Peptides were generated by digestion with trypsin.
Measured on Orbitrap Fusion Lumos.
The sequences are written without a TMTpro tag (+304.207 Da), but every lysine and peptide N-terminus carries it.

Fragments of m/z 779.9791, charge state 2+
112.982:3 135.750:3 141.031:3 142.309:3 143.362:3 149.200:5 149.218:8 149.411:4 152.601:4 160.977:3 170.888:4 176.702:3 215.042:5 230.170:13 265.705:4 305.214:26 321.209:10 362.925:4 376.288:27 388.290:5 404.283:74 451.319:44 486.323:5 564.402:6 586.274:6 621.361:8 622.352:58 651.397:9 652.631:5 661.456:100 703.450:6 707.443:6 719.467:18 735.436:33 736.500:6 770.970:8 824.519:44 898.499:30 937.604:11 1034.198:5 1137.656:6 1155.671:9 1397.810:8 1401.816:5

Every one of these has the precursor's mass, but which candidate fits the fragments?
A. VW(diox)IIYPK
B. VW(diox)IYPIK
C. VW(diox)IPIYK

B, VW(diox)IYPIK. Looking at matched b and y ions, we get 7 for A, 10 for B and 7 for C.

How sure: probable
Identified fragments:
ion	m/z
whole tag	305.214
a1	376.288
b1	404.283
y1	451.319
y2	564.402
b2	622.352
y3	661.456
a3	707.443
b3	735.436
p-H2O²⁺	770.970
y4	824.519
b4	898.499
y5	937.604
y6	1155.671